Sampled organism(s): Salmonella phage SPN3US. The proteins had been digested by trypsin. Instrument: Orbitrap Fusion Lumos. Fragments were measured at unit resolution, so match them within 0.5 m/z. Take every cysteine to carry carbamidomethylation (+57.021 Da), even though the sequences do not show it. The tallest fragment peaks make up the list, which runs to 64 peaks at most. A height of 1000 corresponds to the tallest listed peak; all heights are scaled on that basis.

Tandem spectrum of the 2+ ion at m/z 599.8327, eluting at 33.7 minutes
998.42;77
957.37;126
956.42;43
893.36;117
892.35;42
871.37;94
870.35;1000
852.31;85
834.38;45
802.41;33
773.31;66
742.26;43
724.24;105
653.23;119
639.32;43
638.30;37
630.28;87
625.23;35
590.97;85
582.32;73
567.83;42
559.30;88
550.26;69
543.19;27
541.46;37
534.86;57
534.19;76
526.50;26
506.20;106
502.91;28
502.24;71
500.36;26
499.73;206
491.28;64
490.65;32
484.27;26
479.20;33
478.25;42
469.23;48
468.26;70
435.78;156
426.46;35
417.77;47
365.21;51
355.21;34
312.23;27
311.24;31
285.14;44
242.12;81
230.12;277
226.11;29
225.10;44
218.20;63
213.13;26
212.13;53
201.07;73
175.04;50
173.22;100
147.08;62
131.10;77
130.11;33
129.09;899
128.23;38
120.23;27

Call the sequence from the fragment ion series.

Since the precursor at m/z 599.8327 has charge 2+, its neutral mass is 1197.651 Da.

y ladder as read from the C-terminus, with water plus a proton (19.018) as the base:
y1 147.08: +128.06 = K/Q
y2 218.20: +71.12 = A
y3 365.21: +147.01 = F
y4 502.24: +137.03 = H
y5 559.30: +57.06 = G
y6 630.28: +70.98 = A
y 773.31: +143.03 = a stretch that the mass alone does not identify
y 870.35: +97.04 = P
y 998.42: +128.07 = K/Q
MH+ exceeds the last y ion by 200.24, corresponding to tentatively A + E, or L/I + S, or T + V, order unknown

That gives [200.24](K/Q)P[143.03]AGHFA(K/Q); these steps do not settle the rest.

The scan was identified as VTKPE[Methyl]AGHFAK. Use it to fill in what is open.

VT weighs 200.116, for the gap of 200.24.
E[Methyl] weighs 143.058, for the gap of 143.03.
Whole peptide: calculated 1197.651 Da, measured 1197.651.

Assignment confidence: 0.90
What each peak is:
m/z 129.09: y1-H2O
m/z 147.08: y1
m/z 173.22: a2
m/z 218.20: y2
m/z 311.24: b3-H2O
m/z 365.21: y3
m/z 435.78: y8^2
m/z 484.27: y4-H2O
m/z 499.73: y9^2
m/z 502.24: y4
m/z 550.26: y10^2
m/z 559.30: y5
m/z 590.97: p-H2O^2
m/z 630.28: y6
m/z 773.31: y7
m/z 834.38: b8
m/z 852.31: y8-H2O
m/z 870.35: y8
m/z 871.37: y8 M+1
m/z 998.42: y9